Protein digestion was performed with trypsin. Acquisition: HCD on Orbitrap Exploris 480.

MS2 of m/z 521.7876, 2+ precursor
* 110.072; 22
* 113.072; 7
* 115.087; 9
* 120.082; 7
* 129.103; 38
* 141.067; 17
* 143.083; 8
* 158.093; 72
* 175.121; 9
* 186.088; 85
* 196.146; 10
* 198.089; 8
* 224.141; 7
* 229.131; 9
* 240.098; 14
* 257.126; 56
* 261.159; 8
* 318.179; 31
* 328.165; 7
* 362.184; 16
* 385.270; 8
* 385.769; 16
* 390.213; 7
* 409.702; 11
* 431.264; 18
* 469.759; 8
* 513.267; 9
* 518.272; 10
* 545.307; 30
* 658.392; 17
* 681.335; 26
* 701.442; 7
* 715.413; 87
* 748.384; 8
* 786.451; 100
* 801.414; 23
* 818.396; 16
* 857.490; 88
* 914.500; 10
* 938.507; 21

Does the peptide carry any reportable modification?
Nope.

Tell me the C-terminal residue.
Lysine, K.

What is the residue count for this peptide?
12 residues.

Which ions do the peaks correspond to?
y3 +GGK at 261.159 | y4 +G at 318.179 | y5 +L at 431.264 | y6 +N at 545.307 | y7 +L at 658.392 | y8 +G at 715.413 | y9 +A at 786.451 | y10 +A at 857.490 | b2 +NA at 186.088 | b3 +A at 257.126 | b4 +A at 328.165 | y1-H2O at 129.103 | b3-NH3 at 240.098 | a2 at 158.093 | a3 at 229.131 | int AA-CO at 115.087 | int AA at 143.083

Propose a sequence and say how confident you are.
{"NAAAGLNLGGGK": "almost certain"}